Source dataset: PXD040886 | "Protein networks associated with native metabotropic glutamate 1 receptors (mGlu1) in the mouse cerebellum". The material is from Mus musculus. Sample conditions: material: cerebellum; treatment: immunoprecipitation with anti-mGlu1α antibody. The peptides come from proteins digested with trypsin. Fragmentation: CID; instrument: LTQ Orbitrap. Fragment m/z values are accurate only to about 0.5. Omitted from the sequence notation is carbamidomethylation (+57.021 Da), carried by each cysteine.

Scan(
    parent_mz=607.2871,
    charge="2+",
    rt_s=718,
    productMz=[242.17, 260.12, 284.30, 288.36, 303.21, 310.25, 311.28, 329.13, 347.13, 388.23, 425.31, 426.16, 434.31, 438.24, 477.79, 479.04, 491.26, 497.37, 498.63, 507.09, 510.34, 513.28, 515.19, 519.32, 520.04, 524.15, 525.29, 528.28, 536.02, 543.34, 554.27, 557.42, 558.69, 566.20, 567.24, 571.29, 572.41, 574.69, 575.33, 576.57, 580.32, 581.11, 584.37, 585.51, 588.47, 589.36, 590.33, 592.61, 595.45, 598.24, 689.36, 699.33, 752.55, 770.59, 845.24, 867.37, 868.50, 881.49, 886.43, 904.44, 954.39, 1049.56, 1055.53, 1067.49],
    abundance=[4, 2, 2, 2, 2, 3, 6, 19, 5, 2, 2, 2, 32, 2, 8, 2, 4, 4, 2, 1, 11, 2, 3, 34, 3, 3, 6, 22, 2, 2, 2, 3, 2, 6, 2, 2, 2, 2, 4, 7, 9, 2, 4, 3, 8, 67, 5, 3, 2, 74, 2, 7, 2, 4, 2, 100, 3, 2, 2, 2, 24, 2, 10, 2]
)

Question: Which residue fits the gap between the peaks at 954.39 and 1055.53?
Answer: The spacing of 101.14 matches threonine (T), whose residue mass is 101.05.

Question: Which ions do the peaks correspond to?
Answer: y2 = 310.25 | y4 = 438.24 | y5 = 525.29 | y7 = 699.33 | y9 = 867.37 | y9 2+ = 434.31 | y10 = 954.39 | y10 2+ = 477.79 | y11 = 1055.53 | y11 2+ = 528.28 | b3 = 260.12 | b4 = 347.13 | b6 = 515.19 | b8 = 689.36 | b11 = 904.44 | b12 = 1067.49 | y11-H2O 2+ = 519.32 | b3-H2O = 242.17 | b4-H2O = 329.13 | b6-H2O = 497.37 | b7-H2O = 584.37 | b12-H2O = 1049.56 | prec-H2O 2+ = 598.24 | y9 isotope = 868.50

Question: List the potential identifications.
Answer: SATSPASSSGAYK
How sure: 99%
Other possibilities: none found

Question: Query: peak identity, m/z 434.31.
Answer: The peak at m/z 434.31 is assigned to y9 2+, which represents the last 9 residues (PASSSGAYK), charge 2+.